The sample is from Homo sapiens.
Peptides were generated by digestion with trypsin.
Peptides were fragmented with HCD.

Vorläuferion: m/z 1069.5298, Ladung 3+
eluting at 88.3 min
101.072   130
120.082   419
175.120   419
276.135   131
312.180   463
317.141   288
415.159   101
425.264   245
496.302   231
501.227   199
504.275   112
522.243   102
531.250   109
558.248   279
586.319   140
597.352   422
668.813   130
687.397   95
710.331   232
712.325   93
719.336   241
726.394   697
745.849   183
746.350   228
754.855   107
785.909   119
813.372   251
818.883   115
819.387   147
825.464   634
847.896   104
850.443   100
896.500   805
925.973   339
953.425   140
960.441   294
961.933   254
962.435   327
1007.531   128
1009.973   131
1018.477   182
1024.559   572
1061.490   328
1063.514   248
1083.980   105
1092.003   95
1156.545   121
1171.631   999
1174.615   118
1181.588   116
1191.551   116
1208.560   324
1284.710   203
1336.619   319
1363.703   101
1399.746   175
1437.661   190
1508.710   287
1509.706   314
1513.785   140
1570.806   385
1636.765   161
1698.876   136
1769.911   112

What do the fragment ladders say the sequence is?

The 3+ precursor at m/z 1069.5298 corresponds to a neutral mass of 3205.568 Da.

We read the y series from the C-terminus, starting from water plus a proton (19.018):
y1 175.120: +156.102 = R
y2 312.180: +137.060 = H
y3 425.264: +113.084 = L/I
y4 496.302: +71.038 = A
y5 597.352: +101.050 = T
y6 726.394: +129.042 = E
y7 825.464: +99.070 = V
y8 896.500: +71.036 = A
y9 1024.559: +128.059 = Q
y10 1171.631: +147.072 = F
y11 1284.710: +113.079 = L/I
y12 1399.746: +115.036 = D
y13 1513.785: +114.039 = N
y14 1570.806: +57.021 = G
y15 1698.876: +128.070 = Q
y16 1769.911: +71.035 = A
From the end of the y ladder to the whole peptide (MH+): 1436.66 = an unresolved gap

b ions in order from the N-terminus, measured from a proton (1.007):
b2 317.141: +316.134 = a gap that fits C(+57.02) + R (order open)
b4 501.227: +184.086 = a gap that fits P + S (order open)
b5 558.248: +57.021 = G
b7 712.325: +154.077 = a gap that fits G + P (order open)
b8 813.372: +101.047 = T
b9 960.441: +147.069 = F
b10 1061.490: +101.049 = T
b11 1208.560: +147.070 = F
b12 1336.619: +128.059 = Q
b13 1437.661: +101.042 = T
b14 1508.710: +71.049 = A
b15 1636.765: +128.055 = Q

What the steps support is <gap 316.134><gap 184.086>G<gap 154.077>TFTFQTAQGNDLFQAVETALHR; they leave the rest open. Leu and Ile weigh the same, so both are written L.

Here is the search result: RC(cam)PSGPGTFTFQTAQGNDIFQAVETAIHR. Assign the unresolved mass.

- RC(cam): calculated 316.132, observed 316.134
- PS: calculated 184.085, observed 184.086
- PG: calculated 154.074, observed 154.077
Total: 3205.536 Da calculated, 3205.568 Da from the precursor.

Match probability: 99%
Annotation: y_1 = 175.120; y_2 = 312.180; y_3 = 425.264; y_4 = 496.302; y_5 = 597.352; y_6 = 726.394; y_7 = 825.464; y_8 = 896.500; y_9 = 1024.559; y_10 = 1171.631; y_10^2+ = 586.319; y_11 = 1284.710; y_12 = 1399.746; y_13 = 1513.785; y_14 = 1570.806; y_14^2+ = 785.909; y_15 = 1698.876; y_16 = 1769.911; b_2 = 317.141; b_4 = 501.227; b_5 = 558.248; b_7 = 712.325; b_8 = 813.372; b_9 = 960.441; b_10 = 1061.490; b_10^2+ = 531.250; b_11 = 1208.560; b_12 = 1336.619; b_12^2+ = 668.813; b_13 = 1437.661; b_13^2+ = 719.336; b_14 = 1508.710; b_14^2+ = 754.855; b_15 = 1636.765; b_15^2+ = 818.883; b_18^2+ = 961.933; b_19^2+ = 1018.477; b_20^2+ = 1092.003; b_22^2+ = 1191.551; y_9-NH3 = 1007.531; y_9-NH3^2+ = 504.275; b_10-H2O^2+ = 522.243; b_13-H2O^2+ = 710.331; b_14-H2O^2+ = 745.849; b_18-NH3^2+ = 953.425; precursor-H2O^3+ = 1063.514; int(FQ) = 276.135; int(QGND) = 415.159; immonium Q = 101.072; immonium F = 120.082; b_14-H2O^2+ iso1 = 746.350; b_15^2+ iso1 = 819.387; b_18^2+ iso1 = 962.435; b_14 iso1 = 1509.706